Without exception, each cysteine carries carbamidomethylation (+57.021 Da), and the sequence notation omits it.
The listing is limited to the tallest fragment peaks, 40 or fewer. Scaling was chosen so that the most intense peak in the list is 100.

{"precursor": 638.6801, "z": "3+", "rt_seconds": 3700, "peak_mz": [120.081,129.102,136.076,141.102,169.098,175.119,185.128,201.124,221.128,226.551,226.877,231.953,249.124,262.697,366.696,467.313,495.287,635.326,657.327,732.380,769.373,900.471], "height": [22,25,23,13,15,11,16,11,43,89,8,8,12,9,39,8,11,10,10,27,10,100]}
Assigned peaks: y1 +R (175.12); y5 (635.33); y6 +P (732.38); y6^2 (366.70); y8 +PA (900.47); b2 +TF (249.12); a2 (221.13); int(PA-28) (141.10); int(PA) (169.10); int(AL) (185.13); Imm-F (120.08)
Sequence: TFASPALAAAIPAPPEHPR
Est. probability: 90%
Modifications: none
Molecular formula: C88H136N24O24
Mass error: +1.3 ppm
Matched intensity: 59%
Backbone bonds with an ion: 5 of 18
Neutral mass: 1913.018 Da

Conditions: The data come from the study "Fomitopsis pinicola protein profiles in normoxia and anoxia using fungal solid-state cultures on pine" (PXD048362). The biological source of the sample is Fomitopsis pinicola. Protein digestion was performed with trypsin. The instrument in this experiment was Orbitrap Exploris 480.